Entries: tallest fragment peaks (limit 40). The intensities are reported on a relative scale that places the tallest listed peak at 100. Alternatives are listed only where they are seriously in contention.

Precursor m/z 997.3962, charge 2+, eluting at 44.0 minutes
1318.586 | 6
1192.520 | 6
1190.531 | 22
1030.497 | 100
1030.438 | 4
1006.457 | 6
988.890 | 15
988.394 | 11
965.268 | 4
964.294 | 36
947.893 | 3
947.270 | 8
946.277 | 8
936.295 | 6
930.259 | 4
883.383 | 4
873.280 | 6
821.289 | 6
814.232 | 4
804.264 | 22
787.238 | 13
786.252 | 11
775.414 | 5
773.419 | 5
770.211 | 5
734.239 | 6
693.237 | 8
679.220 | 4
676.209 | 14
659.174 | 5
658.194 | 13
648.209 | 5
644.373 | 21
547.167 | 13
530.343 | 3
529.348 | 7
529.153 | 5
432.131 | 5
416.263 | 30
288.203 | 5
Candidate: DDNSDEQC(+57.02)PC(+57.02)EDIQIR (0.99)
Modified residues: carbamidomethylation on C8 and carbamidomethylation on C10 | Elemental formula: C76H120N24O35S2 | Calculated mass: 1992.7789 Da | Mass error: -0.5 ppm | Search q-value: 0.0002 | Measured neutral mass: 1992.778 Da
Peak identities: 1030.497 [y(8)], 964.294 [b(8)], 416.263 [y(3)], 1190.531 [y(9)], 804.264 [b(7)], 644.373 [y(5)], 988.890 [prec-NH3++], 676.209 [b(6)], 547.167 [b(5)], 658.194 [b(6)-H2O], 787.238 [b(7)-NH3], 988.394 [prec-H2O++], 786.252 [b(7)-H2O], 947.270 [b(8)-NH3], 946.277 [b(8)-H2O], 529.348 [y(4)], 1318.586 [y(10)], 936.295 [a(8)], 288.203 [y(2)], 432.131 [b(4)], 659.174 [b(6)-NH3], 529.153 [b(5)-H2O], 648.209 [a(6)], 773.419 [y(6)]

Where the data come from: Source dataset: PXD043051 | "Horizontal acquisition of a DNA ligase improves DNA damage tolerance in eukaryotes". Taxon: Adineta vaga. Sample details: material: whole animal soluble protein extract. Cleavage enzyme: trypsin. Instrument: timsTOF Pro.